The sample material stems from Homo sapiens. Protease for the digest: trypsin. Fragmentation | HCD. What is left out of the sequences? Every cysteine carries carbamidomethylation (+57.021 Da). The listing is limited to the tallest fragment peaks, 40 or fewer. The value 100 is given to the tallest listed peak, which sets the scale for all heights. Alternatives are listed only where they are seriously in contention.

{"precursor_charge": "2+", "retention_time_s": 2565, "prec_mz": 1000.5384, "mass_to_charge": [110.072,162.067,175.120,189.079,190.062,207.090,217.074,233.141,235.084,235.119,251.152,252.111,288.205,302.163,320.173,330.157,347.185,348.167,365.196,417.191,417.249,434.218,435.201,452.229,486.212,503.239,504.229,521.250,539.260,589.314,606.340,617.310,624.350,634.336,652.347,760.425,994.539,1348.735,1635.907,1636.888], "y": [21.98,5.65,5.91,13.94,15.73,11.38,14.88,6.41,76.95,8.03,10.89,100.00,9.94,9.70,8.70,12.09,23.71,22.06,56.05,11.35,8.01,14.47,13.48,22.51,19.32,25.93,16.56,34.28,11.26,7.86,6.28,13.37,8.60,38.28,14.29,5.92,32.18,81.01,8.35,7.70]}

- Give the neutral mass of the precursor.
  Evaluating 2 × (m/z − 1.00728) gives 1999.062 Da.

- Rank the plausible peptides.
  {"NHLSSIPSGLPHTLEELR": "99%"}

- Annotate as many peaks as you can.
  H immonium	110.072
y1	175.120
b2-NH3	235.084
int PH	235.119
int HL	251.152
b2	252.111
y2	288.205
b3-H2O	347.185
b3-NH3	348.167
b3	365.196
y3	417.249
b4-H2O	434.218
b4-NH3	435.201
b4	452.229
b5-H2O	521.250
b5	539.260
int PSGLPH	589.314
a6	624.350
b6-H2O	634.336
b6	652.347
y6	760.425
y8	994.539
y12	1348.735

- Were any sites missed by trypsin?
  Zero.

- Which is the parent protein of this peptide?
  Leucine-rich repeat transmembrane protein FLRT1 (FLRT1, Q9NZU1), residues 187 to 204.

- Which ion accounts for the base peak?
  m/z 252.111 is identified as b2, representing the first 2 residues (NH), charge 1+.